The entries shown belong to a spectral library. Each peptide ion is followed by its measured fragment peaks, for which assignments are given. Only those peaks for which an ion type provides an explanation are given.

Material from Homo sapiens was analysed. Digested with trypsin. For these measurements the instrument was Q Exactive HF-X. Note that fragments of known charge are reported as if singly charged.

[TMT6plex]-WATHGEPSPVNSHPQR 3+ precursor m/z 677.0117
(101.071,9) Imm-Q
(110.071,98) Imm-H
(157.098,15) PS-CO internal
(167.082,10) PS-H2O internal
(169.134,21) PV-CO internal
(175.119,50) y1+
(185.093,12) PS internal
(195.088,5) HG internal
(197.129,7) PV internal
(227.103,9) EP internal
(230.171,49) whole tag
(284.125,6) GEP internal
(382.707,5) b5-H2O++
(383.205,12) y3-NH3+
(388.255,5) a1+
(398.204,5) SPVN internal
(400.231,46) y3+
(416.250,14) b1+
(487.287,33) b2+
(535.263,11) PVNSH internal
(537.291,13) y4+
(570.325,19) b3-H2O+
(588.336,86) b3+
(624.322,14) y5+
(697.400,65) a4+
(707.384,20) b4-H2O+
(725.395,75) b4+
(738.364,40) y6+
(754.422,23) a5+
(782.416,89) b5+
(837.434,12) y7+
(883.464,45) a6+
(911.460,99) b6+
(917.461,8) y8-NH3+
(934.487,100) y8+
(1008.511,12) b7+
(1021.520,15) y9+
(1077.535,12) b8-H2O+
(1101.547,6) y10-NH3+
(1118.573,63) y10+
(1304.634,8) y12+
Posterior probability: 99%

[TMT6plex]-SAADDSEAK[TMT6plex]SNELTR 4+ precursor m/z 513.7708
(102.055,16) Imm-E
(158.093,5) y1-NH3+
(175.120,22) y1+
(230.171,100) whole tag
(276.168,5) y2+
(317.203,8) b1+
(360.245,6) a2+
(388.243,26) b2+
(459.278,21) b3+
(518.295,7) y4+
(574.306,21) b4+
(689.333,25) b5+
(719.371,9) y6+
(758.354,8) b6-H2O+
(776.366,5) b6+
(1058.621,14) y7-H2O+
(1076.628,14) y7+
(1147.667,28) y8+
(1258.702,5) y9-H2O+
(1363.742,8) y10+
Posterior probability: 99%